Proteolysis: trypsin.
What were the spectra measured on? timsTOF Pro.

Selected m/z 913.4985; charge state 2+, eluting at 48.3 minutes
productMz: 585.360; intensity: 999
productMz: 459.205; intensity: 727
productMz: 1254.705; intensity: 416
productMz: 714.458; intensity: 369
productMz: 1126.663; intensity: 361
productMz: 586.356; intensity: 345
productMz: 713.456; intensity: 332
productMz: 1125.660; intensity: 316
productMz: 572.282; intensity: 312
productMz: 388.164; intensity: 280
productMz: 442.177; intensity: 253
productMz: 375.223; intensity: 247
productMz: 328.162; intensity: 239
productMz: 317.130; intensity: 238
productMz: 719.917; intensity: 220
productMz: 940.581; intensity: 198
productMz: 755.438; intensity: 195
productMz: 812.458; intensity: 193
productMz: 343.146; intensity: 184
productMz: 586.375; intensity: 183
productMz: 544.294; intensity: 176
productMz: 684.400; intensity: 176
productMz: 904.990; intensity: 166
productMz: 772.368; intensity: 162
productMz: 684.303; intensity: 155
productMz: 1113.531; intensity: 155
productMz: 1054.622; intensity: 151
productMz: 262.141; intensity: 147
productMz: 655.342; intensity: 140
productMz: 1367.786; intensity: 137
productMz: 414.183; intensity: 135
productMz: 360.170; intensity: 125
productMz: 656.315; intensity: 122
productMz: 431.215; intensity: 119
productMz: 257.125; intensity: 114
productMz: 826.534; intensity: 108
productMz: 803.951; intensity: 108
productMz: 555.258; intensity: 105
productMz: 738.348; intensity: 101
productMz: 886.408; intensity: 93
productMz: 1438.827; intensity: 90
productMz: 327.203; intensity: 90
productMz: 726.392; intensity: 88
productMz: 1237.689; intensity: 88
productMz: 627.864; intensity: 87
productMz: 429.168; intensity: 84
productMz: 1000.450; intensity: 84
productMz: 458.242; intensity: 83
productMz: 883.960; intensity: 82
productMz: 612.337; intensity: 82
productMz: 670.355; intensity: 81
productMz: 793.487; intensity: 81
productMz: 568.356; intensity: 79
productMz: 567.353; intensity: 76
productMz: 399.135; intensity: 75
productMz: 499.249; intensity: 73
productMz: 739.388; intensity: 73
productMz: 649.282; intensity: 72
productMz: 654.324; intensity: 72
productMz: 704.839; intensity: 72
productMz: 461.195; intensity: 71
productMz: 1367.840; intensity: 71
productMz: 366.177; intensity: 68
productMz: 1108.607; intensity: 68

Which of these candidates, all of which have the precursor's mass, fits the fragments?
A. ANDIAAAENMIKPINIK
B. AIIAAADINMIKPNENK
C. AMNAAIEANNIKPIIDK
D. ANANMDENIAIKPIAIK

Result: C, AMNAAIEANNIKPIIDK. In terms of matched b and y ions, the counts are 0 for A, 0 for B, 25 for C and 1 for D.

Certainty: 99%
Peak labels: int(NAA) at 257.13, y2 at 262.14, b3 at 317.13, a4 at 360.17, y3 at 375.22, b4 at 388.16, b5-NH3 at 442.18, b5 at 459.21, a6 at 544.29, b6-NH3 at 555.26, y5-H2O at 567.35, b6 at 572.28, y5 at 585.36, y11(2+) at 627.86, b7-NH3 at 684.30, y12(2+) at 684.40, y6 at 713.46, y13(2+) at 719.92, b14(2+) at 726.39, y14(2+) at 755.44, b8 at 772.37, y15-NH3(2+) at 803.95, y15(2+) at 812.46, y7 at 826.53, b9 at 886.41, p-NH3(2+) at 904.99, y8 at 940.58, b10 at 1000.45, y9 at 1054.62, b11 at 1113.53, y10 at 1125.66, y10 13C at 1126.66, y11-NH3 at 1237.69, y11 at 1254.71, y12 at 1367.79, y13 at 1438.83